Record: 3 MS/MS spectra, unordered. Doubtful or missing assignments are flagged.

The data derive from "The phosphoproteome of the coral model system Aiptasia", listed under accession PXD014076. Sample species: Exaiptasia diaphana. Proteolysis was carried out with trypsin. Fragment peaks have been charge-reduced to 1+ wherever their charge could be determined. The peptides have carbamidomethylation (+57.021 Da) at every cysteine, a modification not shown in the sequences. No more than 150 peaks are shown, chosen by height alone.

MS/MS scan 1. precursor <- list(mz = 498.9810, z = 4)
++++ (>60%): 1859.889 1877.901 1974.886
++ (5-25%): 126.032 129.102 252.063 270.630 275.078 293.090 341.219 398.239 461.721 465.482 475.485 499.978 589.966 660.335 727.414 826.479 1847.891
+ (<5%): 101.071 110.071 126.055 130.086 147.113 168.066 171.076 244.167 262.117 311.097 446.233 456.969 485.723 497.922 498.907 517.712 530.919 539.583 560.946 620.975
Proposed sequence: QS(ph)STHSSKEDVSNKGPPK
Estimated confidence: very weak
Alternative assignments: QSS(ph)THSSKEDVSNKGPPK [very weak]; QSST(ph)HSSKEDVSNKGPPK [very weak]; QSSTHSS(ph)KEDVSNKGPPK [very weak]
Precursor neutral mass: 1991.895 Da
Annotation (top candidate):
m/z 101.071: a1
m/z 110.071: imm. H
m/z 129.102: y1-H2O
m/z 130.086: y1-NH3
m/z 147.113: y1
m/z 244.167: y2
m/z 262.117: b5-H3PO4^2
m/z 341.219: y3
m/z 398.239: y4
m/z 727.414: y7
m/z 826.479: y8

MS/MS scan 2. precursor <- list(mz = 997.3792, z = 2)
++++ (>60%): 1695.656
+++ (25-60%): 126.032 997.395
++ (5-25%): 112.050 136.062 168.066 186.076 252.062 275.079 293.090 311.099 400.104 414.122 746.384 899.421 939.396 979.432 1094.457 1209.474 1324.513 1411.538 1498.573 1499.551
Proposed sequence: LS(ph)SQSSDDDGGGGSDSDSLK
Estimated confidence: weak
Alternative assignments: LSS(ph)QSSDDDGGGGSDSDSLK [very weak]
Precursor neutral mass: 1992.744 Da
Annotation (top candidate):
m/z 979.432: y11
m/z 1094.457: y12
m/z 1209.474: y13
m/z 1324.513: y14
m/z 1411.538: y15
m/z 1498.573: y16
m/z 1695.656: y18-H2O

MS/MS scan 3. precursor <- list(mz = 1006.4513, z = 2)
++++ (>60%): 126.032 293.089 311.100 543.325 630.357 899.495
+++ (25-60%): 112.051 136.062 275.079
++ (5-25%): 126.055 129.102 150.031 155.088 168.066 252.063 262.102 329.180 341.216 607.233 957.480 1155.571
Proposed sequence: SSSLQEQDAS(ph)PTASPGTIR
Estimated confidence: weak
Precursor neutral mass: 2010.888 Da
Annotation:
m/z 262.102: b3
m/z 329.180: int. SLQ
m/z 543.325: y5
m/z 630.357: y6
m/z 899.495: y9
m/z 957.480: precursor-H3PO4^2